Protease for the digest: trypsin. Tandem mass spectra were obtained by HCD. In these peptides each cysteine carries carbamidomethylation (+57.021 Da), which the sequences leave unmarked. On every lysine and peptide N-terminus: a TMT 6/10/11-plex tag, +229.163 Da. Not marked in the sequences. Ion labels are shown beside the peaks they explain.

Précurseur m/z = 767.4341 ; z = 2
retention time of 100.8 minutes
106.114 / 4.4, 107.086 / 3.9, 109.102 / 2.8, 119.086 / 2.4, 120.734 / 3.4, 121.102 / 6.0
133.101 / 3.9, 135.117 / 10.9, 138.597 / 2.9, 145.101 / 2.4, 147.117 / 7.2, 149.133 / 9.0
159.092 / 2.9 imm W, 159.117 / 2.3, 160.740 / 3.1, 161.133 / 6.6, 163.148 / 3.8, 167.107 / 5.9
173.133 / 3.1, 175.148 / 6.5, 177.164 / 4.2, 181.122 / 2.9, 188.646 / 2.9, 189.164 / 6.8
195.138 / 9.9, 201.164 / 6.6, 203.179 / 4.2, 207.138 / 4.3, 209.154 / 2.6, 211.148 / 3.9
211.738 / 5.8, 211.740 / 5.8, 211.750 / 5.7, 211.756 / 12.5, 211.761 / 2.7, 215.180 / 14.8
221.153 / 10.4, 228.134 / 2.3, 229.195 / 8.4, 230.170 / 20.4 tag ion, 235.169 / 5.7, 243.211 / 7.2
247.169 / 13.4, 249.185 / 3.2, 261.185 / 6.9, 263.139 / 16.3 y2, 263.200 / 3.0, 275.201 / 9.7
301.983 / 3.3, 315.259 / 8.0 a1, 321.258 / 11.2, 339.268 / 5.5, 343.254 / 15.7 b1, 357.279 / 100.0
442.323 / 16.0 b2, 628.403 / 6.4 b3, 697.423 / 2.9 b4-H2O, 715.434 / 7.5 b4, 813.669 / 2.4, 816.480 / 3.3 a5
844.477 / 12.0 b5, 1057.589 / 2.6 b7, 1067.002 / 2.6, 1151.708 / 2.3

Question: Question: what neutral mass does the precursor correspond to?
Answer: The m/z less the proton mass (1.00728), all multiplied by 2, is 1532.854 Da.

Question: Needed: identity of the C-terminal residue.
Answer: Residue: phenylalanine (F).

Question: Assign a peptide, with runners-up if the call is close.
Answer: IVWSEVNLTPF 90%

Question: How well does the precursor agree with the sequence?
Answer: Referenced to the computed m/z of 767.4294, the error is +6.2 ppm.

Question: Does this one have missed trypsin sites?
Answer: No.